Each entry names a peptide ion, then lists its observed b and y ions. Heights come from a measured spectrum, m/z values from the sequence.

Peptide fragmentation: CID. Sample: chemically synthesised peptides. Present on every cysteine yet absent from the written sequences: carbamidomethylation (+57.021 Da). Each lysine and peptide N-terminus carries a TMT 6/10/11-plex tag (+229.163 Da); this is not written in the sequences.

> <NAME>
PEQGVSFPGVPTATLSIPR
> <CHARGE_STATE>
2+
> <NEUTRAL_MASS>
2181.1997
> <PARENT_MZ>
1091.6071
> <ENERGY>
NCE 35
mz,INTENSITY,assignment
385.256,10,y3
456.266,160,b2
472.288,20,y4
556.327,50,y11²⁺
584.324,140,b3
585.372,50,y5
641.346,220,b4
686.420,40,y6
740.414,300,b5
757.457,40,y7
799.949,50,y16²⁺
827.446,310,b6
858.504,20,y8
928.499,50,y18²⁺
955.557,639,y9
974.514,410,b7
1054.625,60,y10
1071.567,20,b8
1111.647,70,y11
1128.589,140,b9
1208.700,999,y12
1227.657,490,b10
1355.768,190,y13
1425.758,40,b12
1442.800,410,y14
1496.795,20,b13
1541.869,70,y15
1597.842,10,b14
1598.890,170,y16
1710.926,50,b15
1726.949,90,y17
1797.958,10,b16
1855.991,20,y18
1911.042,30,b17
END

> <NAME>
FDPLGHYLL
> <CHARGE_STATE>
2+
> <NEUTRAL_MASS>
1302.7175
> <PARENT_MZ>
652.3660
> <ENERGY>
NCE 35
mz,INTENSITY,assignment
245.186,10,y2
358.211,30,y6²⁺
377.239,20,b1
408.249,30,y3
448.745,200,b6²⁺
464.250,20,y8²⁺
492.266,200,b2
530.277,450,b7²⁺
545.308,40,y4
586.819,999,b8²⁺
589.318,30,b3
602.330,80,y5
702.402,30,b4
759.424,50,b5
812.466,100,y7
896.483,50,b6
1059.546,20,b7
END

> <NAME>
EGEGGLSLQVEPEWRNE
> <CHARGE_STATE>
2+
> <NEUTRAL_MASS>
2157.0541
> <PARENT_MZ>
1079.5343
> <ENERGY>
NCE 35
mz,INTENSITY,assignment
359.213,100,b1
416.234,50,b2
418.204,30,y3
529.749,10,y8²⁺
545.277,250,b3
593.778,20,y9²⁺
602.298,70,b4
604.284,509,y4
650.320,40,y10²⁺
659.320,140,b5
733.326,30,y5
750.378,40,y12²⁺
772.404,230,b6
807.400,70,y14²⁺
830.379,999,y6
859.436,210,b7
871.921,30,y15²⁺
900.432,80,y16²⁺
948.986,200,b15²⁺
959.422,220,y7
972.520,250,b8
1006.008,240,b16²⁺
1058.490,230,y8
1100.578,300,b9
1186.549,130,y9
1199.647,320,b10
1299.633,100,y10
1328.690,779,b11
1386.665,130,y11
1425.742,10,b12
1499.749,30,y12
1554.785,250,b13
1556.770,140,y13
1613.792,200,y14
1740.864,20,b14
1742.834,10,y15
1799.856,100,y16
END

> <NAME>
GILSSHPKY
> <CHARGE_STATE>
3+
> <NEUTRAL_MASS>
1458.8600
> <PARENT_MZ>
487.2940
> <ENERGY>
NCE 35
mz,INTENSITY,assignment
182.081,40,y1
287.192,10,b1
318.700,240,y3²⁺
387.229,60,y4²⁺
400.276,40,b2
412.745,330,b6²⁺
430.745,30,y5²⁺
461.271,10,b7²⁺
513.360,30,b3
539.339,70,y2
600.392,90,b4
636.392,999,y3
639.900,30,b8²⁺
687.424,430,b5
824.483,120,b6
END